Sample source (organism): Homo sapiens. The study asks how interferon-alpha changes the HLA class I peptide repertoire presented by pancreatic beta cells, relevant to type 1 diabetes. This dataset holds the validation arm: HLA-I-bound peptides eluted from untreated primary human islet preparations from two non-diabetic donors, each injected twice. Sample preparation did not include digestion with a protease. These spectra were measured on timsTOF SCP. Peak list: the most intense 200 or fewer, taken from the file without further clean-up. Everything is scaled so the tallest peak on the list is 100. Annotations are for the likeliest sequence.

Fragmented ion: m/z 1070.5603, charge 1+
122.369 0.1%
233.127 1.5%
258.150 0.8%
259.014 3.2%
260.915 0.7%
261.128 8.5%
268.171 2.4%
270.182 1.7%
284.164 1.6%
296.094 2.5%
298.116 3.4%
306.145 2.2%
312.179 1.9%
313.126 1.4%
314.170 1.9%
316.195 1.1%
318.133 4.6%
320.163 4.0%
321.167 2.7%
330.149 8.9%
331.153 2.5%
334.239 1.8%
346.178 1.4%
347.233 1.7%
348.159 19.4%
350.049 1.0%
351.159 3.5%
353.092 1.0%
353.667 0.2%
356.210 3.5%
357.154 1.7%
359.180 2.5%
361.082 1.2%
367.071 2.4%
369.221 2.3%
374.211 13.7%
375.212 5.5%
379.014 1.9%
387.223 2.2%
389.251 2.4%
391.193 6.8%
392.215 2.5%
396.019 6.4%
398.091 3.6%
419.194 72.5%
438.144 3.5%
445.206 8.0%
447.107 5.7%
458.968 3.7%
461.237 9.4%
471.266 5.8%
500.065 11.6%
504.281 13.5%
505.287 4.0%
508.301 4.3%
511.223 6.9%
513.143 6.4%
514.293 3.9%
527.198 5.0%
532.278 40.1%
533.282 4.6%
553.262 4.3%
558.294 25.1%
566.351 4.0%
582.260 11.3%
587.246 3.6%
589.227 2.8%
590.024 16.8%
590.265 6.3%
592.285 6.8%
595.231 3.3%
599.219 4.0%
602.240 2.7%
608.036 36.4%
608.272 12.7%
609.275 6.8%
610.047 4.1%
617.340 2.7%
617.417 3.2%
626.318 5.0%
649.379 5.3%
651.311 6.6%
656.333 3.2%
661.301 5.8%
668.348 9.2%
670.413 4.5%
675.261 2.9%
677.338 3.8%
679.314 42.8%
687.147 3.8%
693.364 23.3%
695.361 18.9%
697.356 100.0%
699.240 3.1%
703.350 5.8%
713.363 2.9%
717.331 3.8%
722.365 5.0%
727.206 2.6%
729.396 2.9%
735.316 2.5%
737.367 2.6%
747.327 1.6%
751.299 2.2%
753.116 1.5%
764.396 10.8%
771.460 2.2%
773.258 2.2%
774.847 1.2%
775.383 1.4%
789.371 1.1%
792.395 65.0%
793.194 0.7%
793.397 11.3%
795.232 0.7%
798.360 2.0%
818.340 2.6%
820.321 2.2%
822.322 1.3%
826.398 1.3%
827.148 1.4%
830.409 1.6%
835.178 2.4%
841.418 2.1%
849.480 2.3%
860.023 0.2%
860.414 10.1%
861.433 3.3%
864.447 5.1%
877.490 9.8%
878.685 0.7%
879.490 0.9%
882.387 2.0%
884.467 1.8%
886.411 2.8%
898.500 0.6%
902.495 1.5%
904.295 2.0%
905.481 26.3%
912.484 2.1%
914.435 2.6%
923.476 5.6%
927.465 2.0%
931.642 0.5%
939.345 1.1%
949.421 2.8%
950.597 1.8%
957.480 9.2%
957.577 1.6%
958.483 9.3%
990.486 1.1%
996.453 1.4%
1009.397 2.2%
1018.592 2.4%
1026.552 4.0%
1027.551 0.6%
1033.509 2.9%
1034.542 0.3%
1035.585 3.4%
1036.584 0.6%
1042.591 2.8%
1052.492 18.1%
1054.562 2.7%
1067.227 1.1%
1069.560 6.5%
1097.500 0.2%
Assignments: 697.356: y6, 860.414: y7 +Y, 957.480: y8 +P, 374.211: b3 +IPY, 471.266: b4 +P, 558.294: b5 +S, 792.395: b7 +YA, 905.481: b8 +I, 703.350: b6-H2O, 764.396: a7, 877.490: a8, 330.149: internal YPS-H2O, 348.159: internal YPS, 419.194: internal PSYA, 445.206: internal PYPS, 511.223: internal YPSY, 532.278: internal PSYAI, 608.272: internal PYPSY, 679.314: internal PYPSYA, 331.153: internal YPS-H2O M+1, 375.212: b3 M+1, 533.282: internal PSYAI M+1, 609.275: internal PYPSY M+1, 793.397: b7 M+1, 958.483: y8 M+1
Proposed peptide: IPYPSYAIF, 0.99
Theoretical neutral mass: 1069.5484 Da
Bonds covered: 7 of 8
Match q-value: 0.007
From protein: N-sulphoglucosamine sulphohydrolase (SGSH, P51688)
Position in protein: 328-336
Observed mass: 1069.553 Da
Residues whose order the peaks leave open: Y6-A7